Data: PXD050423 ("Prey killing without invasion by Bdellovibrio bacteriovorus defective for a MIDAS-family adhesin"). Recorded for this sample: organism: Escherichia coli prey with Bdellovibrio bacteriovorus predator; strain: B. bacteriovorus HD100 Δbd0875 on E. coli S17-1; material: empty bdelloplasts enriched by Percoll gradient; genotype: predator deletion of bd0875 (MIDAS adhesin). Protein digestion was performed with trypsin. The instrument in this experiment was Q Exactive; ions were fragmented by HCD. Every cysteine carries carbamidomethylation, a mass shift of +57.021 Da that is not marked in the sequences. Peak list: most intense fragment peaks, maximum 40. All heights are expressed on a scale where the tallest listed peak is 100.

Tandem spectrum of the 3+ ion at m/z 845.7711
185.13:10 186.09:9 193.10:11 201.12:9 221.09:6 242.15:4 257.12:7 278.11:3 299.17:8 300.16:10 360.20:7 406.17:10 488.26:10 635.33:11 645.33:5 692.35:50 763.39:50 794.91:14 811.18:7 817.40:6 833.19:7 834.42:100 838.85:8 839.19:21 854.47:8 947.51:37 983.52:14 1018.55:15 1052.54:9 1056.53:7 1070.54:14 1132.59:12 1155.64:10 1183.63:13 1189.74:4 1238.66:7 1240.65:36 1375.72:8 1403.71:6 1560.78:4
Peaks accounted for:
y(3) 360.20
y(4) 488.26
y(5) 635.33
y(6) 692.35
y(7) 763.39
y(8) 834.42
y(9) 947.51
y(10) 1018.55
y(11) 1132.59
b(2) 185.13
b(3) 300.16
b(8) 854.47
b(9) 983.52
b(10) 1070.54
b(11) 1183.63
b(12) 1240.65
b(13) 1403.71
b(15)(2+) 794.91
y(8)-NH3 817.40
b(10)-H2O 1052.54
a(11) 1155.64
a(13) 1375.72
NA internal 186.09
GY-CO internal 193.10
SL internal 201.12
GY internal 221.09
YN internal 278.11
NAI internal 299.17
GYNA internal 406.17
Leading candidate: LADIGRVEESLGYNAIAAGFQGQR [0.99]
Molecular formula: C110H175N33O36; Monoisotopic mass: 2534.2877 Da; Precursor error: +1.5 ppm; Bonds covered: 16 of 23; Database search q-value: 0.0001; Neutral mass: 2534.291 Da